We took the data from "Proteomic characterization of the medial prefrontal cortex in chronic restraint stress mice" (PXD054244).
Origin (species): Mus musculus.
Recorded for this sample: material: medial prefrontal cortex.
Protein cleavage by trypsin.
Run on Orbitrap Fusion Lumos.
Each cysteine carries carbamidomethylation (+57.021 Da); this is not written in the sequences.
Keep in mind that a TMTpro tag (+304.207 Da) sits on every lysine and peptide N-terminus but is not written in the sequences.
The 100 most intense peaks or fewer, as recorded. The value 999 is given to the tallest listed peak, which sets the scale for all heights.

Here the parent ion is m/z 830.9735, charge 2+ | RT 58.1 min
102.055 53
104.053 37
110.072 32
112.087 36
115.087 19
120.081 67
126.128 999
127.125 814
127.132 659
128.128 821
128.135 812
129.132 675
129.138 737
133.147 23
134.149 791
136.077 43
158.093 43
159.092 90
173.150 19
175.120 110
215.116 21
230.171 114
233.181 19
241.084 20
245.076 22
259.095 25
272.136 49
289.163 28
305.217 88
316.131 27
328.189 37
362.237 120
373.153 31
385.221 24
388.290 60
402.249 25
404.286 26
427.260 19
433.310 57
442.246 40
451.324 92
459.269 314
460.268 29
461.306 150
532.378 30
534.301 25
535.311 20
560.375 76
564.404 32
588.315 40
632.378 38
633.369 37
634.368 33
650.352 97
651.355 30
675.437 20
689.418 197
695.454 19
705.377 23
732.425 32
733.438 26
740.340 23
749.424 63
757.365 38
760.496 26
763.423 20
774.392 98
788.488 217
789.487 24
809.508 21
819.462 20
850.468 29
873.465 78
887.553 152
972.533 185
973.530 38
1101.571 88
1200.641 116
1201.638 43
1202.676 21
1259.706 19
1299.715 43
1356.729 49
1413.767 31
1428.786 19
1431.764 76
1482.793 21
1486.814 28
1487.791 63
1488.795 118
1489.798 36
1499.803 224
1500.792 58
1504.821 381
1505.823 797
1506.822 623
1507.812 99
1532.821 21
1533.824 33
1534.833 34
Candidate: GVVEVVWEGLGGR - 99%
Modified residues: only the fixed ones
Theoretical neutral mass: 1659.9269 Da
Precursor mass error: +3.3 ppm
Backbone bonds with an ion: 11 of 12
From protein: Paralemmin-3 (Palm3, A2TJV2)
Protein positions: 282-294
Measured neutral mass: 1659.932 Da
Matched peaks: 175.12 y1; 289.16 y3; 402.25 y4; 459.27 y5; 588.32 y6; 774.39 y7; 873.47 y8; 972.53 y9; 1101.57 y10; 1200.64 y11; 1299.72 y12; 650.35 y12++; 362.24 b1; 461.31 b2; 560.38 b3; 689.42 b4; 788.49 b5; 887.55 b6; 1202.68 b8; 1259.71 b9; 1486.81 b12; 158.09 y1-NH3; 215.12 y2-NH3; 272.14 y3-NH3; 385.22 y4-NH3; 442.25 y5-NH3; 757.37 y7-NH3; 433.31 a2; 532.38 a3; 760.50 a5; 316.13 int(WE); 328.19 int(VVE); 373.15 int(WEG); 427.26 int(VVEV); 102.06 immonium E; 112.09 immonium R-NH3; 159.09 immonium W; 305.22 tag ion; 126.13 reporter; 127.13 reporter; 127.13 reporter; 128.13 reporter; 128.14 reporter; 129.13 reporter; 129.14 reporter; 133.15 reporter; 134.15 reporter; 460.27 y5 M+1; 789.49 b5 M+1; 973.53 y9 M+1; 1201.64 y11 M+1